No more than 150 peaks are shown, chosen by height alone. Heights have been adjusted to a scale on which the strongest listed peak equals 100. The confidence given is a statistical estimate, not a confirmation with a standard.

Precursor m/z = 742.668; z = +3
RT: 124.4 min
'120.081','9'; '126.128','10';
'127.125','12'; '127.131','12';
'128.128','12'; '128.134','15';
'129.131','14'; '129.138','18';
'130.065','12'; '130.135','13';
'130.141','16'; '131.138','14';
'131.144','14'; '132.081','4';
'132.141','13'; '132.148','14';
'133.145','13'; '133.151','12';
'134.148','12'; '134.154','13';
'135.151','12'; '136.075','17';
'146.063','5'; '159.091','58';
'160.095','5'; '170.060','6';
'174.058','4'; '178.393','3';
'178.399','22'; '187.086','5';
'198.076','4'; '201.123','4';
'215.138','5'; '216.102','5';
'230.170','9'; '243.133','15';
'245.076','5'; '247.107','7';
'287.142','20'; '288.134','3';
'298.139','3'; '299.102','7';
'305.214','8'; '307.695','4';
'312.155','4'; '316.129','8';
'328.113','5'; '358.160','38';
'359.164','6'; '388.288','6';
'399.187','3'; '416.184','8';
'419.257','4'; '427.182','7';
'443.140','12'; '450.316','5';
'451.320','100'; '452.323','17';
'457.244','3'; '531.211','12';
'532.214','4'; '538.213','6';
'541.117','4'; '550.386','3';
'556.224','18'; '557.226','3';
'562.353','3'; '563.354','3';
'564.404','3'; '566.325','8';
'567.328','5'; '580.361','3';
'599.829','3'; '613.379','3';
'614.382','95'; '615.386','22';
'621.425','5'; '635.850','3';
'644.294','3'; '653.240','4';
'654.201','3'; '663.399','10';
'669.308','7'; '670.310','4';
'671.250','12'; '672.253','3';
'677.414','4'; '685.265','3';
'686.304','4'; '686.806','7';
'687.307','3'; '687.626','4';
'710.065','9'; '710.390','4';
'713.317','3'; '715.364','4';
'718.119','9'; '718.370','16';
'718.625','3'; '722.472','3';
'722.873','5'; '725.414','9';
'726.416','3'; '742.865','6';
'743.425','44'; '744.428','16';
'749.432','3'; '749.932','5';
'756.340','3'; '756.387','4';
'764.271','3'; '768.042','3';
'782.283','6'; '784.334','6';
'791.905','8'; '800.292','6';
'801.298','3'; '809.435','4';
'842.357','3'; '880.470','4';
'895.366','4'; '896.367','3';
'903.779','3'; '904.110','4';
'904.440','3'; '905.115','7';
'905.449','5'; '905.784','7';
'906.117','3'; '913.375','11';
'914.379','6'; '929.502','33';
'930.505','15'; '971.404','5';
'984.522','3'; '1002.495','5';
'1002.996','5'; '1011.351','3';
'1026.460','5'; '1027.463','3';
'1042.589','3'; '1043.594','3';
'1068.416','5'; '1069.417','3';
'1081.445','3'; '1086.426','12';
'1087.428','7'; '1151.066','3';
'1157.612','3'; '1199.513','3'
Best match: (ac)-MLEDIS(ph)EEDIWEYK(tmtpro), near certain, 99%
PTMs: acetylation on the N-terminus, phosphorylation on S6 and a TMTpro tag on K14; Elemental formula: C90[13C]7H146N17[15N]2O36PS; Calculated monoisotopic mass: 2224.9812 Da; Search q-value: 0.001; Protein: DNA cross-link repair 1A protein (DCLRE1A, Q6PJP8); Organism: Homo sapiens; Precursor neutral mass: 2224.982 Da
Interpreted peaks:
451.320 → y1
614.382 → y2
159.091 → imm W
358.160 → int. LED
929.502 → y4
615.386 → y2 M+1
287.142 → b2
129.138 → tag reporter
136.075 → imm Y
452.323 → y1 M+1
130.141 → tag reporter
243.133 → int. LE
930.505 → y4 M+1
128.134 → tag reporter
131.144 → tag reporter
129.131 → tag reporter
132.148 → tag reporter
131.138 → tag reporter
130.135 → tag reporter
133.145 → tag reporter
132.141 → tag reporter
134.154 → tag reporter
127.131 → tag reporter
127.125 → tag reporter
134.148 → tag reporter
135.151 → tag reporter
531.211 → b4
133.151 → tag reporter
1086.426 → b9-H3PO4
128.128 → tag reporter
126.128 → tag reporter
725.414 → y3-H2O
316.129 → int. WE
416.184 → b3
305.214 → tag ion
1087.428 → b9-H3PO4 M+1
359.164 → int. LED M+1
215.138 → int. LE-CO
971.404 → b8-H3PO4
146.063 → a1
245.076 → int. ED
160.095 → imm W M+1
541.117 → int. S(ph)EED
174.058 → b1
532.214 → b4 M+1
307.695 → y2++
644.294 → b5
1157.612 → y6
1199.513 → b10-H3PO4
842.357 → b7-H3PO4
726.416 → y3-H2O M+1
1042.589 → y5
288.134 → int. WE-CO
713.317 → b6-H3PO4
1043.594 → y5 M+1

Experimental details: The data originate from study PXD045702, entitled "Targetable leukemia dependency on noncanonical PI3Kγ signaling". Sample organism: Homo sapiens. Conditions of this sample: extract: phosphopeptide enrichment (Fe-NTA). Proteins were subjected to digestion with trypsin. Acquisition: HCD on Orbitrap Fusion Lumos.